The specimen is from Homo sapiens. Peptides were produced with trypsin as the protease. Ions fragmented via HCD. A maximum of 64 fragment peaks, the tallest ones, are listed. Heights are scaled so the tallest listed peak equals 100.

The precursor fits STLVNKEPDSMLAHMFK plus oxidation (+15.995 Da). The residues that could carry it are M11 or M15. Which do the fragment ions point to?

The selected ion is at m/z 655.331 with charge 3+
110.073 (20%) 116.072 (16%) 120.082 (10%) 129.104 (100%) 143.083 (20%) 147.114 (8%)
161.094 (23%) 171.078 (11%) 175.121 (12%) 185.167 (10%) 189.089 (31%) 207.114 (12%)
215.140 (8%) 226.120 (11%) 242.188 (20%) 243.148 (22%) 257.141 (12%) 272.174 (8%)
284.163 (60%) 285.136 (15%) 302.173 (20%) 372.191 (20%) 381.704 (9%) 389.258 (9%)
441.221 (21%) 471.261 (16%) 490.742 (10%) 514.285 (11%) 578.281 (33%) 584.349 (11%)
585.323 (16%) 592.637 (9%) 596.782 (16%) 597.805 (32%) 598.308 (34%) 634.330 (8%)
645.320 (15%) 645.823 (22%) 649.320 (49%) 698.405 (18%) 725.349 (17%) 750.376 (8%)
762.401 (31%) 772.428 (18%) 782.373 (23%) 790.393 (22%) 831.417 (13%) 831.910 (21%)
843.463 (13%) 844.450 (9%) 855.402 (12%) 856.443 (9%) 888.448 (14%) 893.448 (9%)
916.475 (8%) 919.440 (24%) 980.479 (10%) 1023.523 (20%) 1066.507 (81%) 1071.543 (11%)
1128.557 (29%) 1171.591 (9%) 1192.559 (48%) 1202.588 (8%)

The location is M15: STLVNKEPDSMLAHM(ox)FK. Judged by y3 at 441.221, y4 at 578.281 and y6 at 762.401, the fit is to M15 and not to M11.

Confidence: 99%
What each peak is:
147.114  y1
441.221  y3
578.281  y4
649.320  y5
762.401  y6
381.704  y6 2+
893.448  y7
980.479  y8
490.742  y8 2+
1192.559  y10
596.782  y10 2+
725.349  y12 2+
782.373  y13 2+
831.910  y14 2+
888.448  y15 2+
592.637  y15 3+
189.089  b2
302.173  b3
772.428  b7
1071.543  b10
1202.588  b11
129.104  y1-H2O
514.285  y4-CH4SO
585.323  y5-CH4SO
698.405  y6-CH4SO
916.475  y8-CH4SO
1128.557  y10-CH4SO
750.376  y13-CH4SO 2+
171.078  b2-H2O
284.163  b3-H2O
161.094  a2
215.140  internal-TL
243.148  internal-NK
372.191  internal-NKE
471.261  internal-VNKE
110.073  Imm-H
120.082  Imm-F